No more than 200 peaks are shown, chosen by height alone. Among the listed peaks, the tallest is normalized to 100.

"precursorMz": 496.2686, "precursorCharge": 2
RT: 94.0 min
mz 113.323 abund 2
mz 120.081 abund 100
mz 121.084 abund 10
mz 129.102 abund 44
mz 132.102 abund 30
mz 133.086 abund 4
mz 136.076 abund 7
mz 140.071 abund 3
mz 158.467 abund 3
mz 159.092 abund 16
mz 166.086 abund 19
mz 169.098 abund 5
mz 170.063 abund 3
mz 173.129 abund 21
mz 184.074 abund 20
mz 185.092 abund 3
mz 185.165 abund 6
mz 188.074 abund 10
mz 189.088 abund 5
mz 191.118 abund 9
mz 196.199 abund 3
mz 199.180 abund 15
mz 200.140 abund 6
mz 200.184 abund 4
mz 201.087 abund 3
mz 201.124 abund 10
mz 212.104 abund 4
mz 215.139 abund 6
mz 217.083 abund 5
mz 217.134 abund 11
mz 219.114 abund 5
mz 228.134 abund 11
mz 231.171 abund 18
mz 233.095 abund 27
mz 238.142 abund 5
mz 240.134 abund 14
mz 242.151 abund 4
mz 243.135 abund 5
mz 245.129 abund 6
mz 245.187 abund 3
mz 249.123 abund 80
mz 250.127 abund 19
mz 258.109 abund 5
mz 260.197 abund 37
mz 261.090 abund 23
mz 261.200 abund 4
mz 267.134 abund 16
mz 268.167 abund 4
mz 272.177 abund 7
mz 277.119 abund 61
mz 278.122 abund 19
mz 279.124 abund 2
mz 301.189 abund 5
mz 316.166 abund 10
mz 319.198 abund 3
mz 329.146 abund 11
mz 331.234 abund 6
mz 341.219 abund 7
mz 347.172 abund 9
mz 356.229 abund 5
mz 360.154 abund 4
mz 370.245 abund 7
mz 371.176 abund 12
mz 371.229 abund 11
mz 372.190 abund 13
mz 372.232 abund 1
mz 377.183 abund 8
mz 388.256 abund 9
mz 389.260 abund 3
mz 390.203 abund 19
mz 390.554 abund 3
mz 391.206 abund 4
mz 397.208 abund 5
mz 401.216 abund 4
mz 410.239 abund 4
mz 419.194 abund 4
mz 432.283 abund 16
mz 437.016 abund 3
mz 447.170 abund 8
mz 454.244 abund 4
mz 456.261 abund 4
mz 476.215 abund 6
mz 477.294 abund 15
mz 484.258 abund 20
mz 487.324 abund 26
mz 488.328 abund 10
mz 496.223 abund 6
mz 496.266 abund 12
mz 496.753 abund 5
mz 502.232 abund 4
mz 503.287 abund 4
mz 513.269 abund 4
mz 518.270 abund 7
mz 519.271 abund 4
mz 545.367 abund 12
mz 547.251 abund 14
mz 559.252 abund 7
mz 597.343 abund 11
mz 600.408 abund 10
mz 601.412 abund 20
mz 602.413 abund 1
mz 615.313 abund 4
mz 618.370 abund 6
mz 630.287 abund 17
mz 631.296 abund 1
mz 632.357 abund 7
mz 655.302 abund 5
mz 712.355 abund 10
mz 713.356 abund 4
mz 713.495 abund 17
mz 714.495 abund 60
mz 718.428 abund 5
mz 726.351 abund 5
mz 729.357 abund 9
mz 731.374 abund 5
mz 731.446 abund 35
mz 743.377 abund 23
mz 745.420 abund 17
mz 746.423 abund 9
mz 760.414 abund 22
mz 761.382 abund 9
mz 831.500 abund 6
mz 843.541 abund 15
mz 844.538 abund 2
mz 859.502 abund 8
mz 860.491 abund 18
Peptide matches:
  MEWITAKL (99%)
Mods: none
Molecular formula: C46H74N10O12S
Monoisotopic mass: 990.5208 Da
Precursor mass error: +1.8 ppm
Intensity explained: 16%
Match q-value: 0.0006
Taxon: Homo sapiens
Residues the ladder does not order: none
Fragment assignments: y2 = 260.197; y6 = 731.446; y1 = 132.102; a2 = 233.095; b2 = 261.090; y7 = 860.491; immonium W = 159.092; y4 = 432.283; y5 = 545.367; p++ = 496.266; b3 = 447.170; y3 = 331.234; y2 isotope = 261.200
Likely interfering peptide: FELIVQKL, 2+, precursor 495.31. Ions: b2 = 277.119; y3 = 388.256; b3 = 390.203; y4 = 487.324; b4 = 503.287; y5 = 600.408; y6 = 713.495

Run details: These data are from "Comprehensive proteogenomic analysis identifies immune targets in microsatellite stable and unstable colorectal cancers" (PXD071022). organism=Homo sapiens. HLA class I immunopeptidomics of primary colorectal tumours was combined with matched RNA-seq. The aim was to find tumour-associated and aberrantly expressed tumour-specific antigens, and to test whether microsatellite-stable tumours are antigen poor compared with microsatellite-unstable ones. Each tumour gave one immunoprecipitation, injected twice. Sample conditions: material: primary tumor tissue (large intestine); clinical group: colorectal adenocarcinoma; extract: HLA class I peptides (W6/32 immunoprecipitation). Enzyme field: none; sample not digested. Instrument for these spectra: Orbitrap Ascend.